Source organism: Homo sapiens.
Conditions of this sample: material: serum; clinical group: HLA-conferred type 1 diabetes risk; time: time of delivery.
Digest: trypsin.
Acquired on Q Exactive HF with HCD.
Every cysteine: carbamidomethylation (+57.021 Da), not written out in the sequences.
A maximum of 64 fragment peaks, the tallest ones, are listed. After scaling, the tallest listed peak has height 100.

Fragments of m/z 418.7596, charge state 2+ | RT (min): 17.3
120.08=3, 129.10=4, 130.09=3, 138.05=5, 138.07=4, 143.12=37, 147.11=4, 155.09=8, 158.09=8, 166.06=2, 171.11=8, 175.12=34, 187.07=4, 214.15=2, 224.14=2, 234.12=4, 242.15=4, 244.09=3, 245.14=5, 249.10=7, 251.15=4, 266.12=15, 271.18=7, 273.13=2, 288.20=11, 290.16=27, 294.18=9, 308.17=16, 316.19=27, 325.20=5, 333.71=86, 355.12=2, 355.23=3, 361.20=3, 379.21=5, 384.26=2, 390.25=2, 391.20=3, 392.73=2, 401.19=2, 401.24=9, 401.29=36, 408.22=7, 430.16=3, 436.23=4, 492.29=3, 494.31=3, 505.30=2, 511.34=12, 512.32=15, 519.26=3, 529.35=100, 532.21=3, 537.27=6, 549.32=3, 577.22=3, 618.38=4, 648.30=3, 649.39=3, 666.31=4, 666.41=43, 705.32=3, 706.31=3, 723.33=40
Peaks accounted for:
* 143.12 = a2
* 158.09 = y1-NH3
* 171.11 = b2
* 175.12 = y1
* 214.15 = internal QL-CO
* 242.15 = internal QL
* 251.15 = internal LH
* 266.12 = internal HQ
* 271.18 = y2-NH3
* 288.20 = y2
* 290.16 = b3-H2O
* 308.17 = b3
* 333.71 = y5(2+)
* 355.23 = internal QLL
* 379.21 = internal LHQ
* 384.26 = y3-NH3
* 390.25 = y6(2+)
* 401.29 = y3
* 436.23 = b4
* 492.29 = internal LHQL
* 511.34 = y4-H2O
* 512.32 = y4-NH3
* 529.35 = y4
* 549.32 = b5
* 666.41 = y5
Peptide matches:
#1 GLHQLLR [0.99]
Mods: none; Precursor mass error: +2.2 ppm